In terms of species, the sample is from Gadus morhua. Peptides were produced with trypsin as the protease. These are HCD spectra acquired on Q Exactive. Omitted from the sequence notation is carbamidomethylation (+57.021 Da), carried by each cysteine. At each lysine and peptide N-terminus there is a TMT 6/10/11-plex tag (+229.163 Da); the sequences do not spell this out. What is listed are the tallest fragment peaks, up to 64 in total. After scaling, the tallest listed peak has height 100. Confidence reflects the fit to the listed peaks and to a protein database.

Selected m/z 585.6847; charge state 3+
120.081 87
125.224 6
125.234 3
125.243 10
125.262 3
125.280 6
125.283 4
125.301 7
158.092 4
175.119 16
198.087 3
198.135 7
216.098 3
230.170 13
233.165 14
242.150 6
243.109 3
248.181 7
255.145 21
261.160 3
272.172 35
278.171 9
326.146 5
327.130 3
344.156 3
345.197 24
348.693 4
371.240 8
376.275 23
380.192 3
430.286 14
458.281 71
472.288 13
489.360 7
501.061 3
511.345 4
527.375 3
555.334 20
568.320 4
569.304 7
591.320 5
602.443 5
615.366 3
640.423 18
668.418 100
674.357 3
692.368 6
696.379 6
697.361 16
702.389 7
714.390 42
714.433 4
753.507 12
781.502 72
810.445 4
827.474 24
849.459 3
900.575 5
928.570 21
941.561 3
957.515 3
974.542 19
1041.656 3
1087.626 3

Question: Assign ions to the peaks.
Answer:
668.418 → b4
120.081 → imm F
781.502 → b5
458.281 → b2
714.390 → y6
272.172 → y2
345.197 → b1
827.474 → y7
928.570 → b6
255.145 → y2-NH3
555.334 → b3
974.542 → y8
640.423 → a4
697.361 → y6-NH3
175.119 → y1
430.286 → a2
233.165 → internal LF-CO
230.170 → intact tag
472.288 → y4
753.507 → a5
371.240 → y3
569.304 → y5-NH3
696.379 → y6-H2O
242.150 → internal LQ
900.575 → a6
326.146 → internal QNT-H2O
348.693 → y6-H2O^2+
810.445 → y7-NH3
568.320 → y5-H2O
158.092 → y1-NH3
216.098 → internal NT
261.160 → internal LF
344.156 → internal QNT
957.515 → y8-NH3
198.087 → internal NT-H2O
1087.626 → y9
243.109 → internal QN
1041.656 → b7

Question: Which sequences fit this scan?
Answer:
- DIPLLFLQNTVPR [99%]

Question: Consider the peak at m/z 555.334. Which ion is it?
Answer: Peak at m/z 555.334, assigned b3: the first 3 residues (DIP), charge 1+.